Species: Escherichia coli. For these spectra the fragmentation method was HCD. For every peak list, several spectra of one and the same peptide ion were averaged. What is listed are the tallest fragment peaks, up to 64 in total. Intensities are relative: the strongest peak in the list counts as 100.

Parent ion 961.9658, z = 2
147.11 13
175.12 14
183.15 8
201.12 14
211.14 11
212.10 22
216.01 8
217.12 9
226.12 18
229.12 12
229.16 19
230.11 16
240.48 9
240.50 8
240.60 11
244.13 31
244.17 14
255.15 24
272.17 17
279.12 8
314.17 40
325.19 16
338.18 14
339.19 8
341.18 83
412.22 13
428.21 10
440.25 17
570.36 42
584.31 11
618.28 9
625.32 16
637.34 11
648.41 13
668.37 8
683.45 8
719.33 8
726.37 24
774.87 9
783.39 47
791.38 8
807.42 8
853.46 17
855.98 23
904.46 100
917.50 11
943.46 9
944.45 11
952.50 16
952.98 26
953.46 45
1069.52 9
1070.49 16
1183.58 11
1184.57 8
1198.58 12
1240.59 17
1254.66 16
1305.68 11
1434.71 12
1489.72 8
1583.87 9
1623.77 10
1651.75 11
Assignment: DIENPRESEIFASYPR
Estimated probability: 99%
Not ruled out: -
Formula: C84H127N23O29 | Calculated monoisotopic mass: 1921.9170 Da | Share of listed intensity explained: 35% | Bonds covered: 9 of 15 | Protein match: Motility protein A (motA, P09348) | Stretches of unproven order: P5-R6, S8-E9, I10-Y14
What each peak is:
| m/z | ion |
|---|---|
| 175.12 | y1+ |
| 201.12 | a2+ |
| 229.12 | b2+ |
| 255.15 | y2-NH3+ |
| 272.17 | y2+ |
| 726.37 | y12++ |
| 774.87 | y13-NH3++ |
| 783.39 | y13++ |
| 853.46 | y7+ |
| 904.46 | y15++ |
| 953.46 | parent-NH3++ |
| 1069.52 | y9+ |
| 1070.49 | b9+ |
| 1198.58 | y10+ |
| 1434.71 | y12-NH3+ |
| 1623.77 | a14+ |
| 1651.75 | b14+ |